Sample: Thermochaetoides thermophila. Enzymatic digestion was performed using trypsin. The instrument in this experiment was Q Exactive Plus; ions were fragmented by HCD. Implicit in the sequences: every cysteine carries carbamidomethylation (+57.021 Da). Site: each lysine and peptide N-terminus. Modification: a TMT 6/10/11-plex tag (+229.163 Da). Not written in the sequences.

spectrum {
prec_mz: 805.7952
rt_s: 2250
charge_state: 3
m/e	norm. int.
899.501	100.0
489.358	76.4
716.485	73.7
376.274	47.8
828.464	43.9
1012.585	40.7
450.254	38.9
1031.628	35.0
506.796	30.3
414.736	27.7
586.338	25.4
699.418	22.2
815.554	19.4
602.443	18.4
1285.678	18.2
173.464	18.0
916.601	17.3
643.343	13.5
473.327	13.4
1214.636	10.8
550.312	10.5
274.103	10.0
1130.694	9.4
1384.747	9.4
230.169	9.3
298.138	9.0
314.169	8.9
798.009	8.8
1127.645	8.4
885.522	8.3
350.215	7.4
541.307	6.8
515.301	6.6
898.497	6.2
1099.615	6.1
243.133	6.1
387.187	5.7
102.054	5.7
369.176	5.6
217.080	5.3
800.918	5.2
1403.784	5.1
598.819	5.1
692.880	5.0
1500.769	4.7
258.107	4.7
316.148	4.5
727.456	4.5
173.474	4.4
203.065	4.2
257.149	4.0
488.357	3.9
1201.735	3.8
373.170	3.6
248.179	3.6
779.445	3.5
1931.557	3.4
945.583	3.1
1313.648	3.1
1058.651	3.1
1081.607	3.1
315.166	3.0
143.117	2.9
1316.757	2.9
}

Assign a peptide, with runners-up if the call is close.
DGLALEAISDAVDTVNILK, confident

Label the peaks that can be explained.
{"102.054": "immonium E", "203.065": "int. SD", "217.080": "int. DT", "230.169": "tag ion", "243.133": "int. LE", "274.103": "int. SDA", "298.138": "int. ISD-H2O", "314.169": "int. ALE", "315.166": "int. TVN", "316.148": "int. ISD", "373.170": "int. SDAV", "376.274": "y1", "387.187": "int. AISD", "489.358": "y2", "515.301": "b3", "586.338": "b4", "602.443": "y3", "699.418": "b5", "716.485": "y4", "815.554": "y5", "828.464": "b6", "899.501": "b7", "916.601": "y6", "1012.585": "b8", "1031.628": "y7", "1081.607": "b9-H2O", "1099.615": "b9", "1130.694": "y8", "1201.735": "y9", "1214.636": "b10", "1285.678": "b11", "1316.757": "y10", "1384.747": "b12", "1403.784": "y11"}

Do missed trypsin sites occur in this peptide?
No missed cleavages.

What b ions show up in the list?
b3, b4, b5, b6, b7, b8, b9, b10, b11 and b12.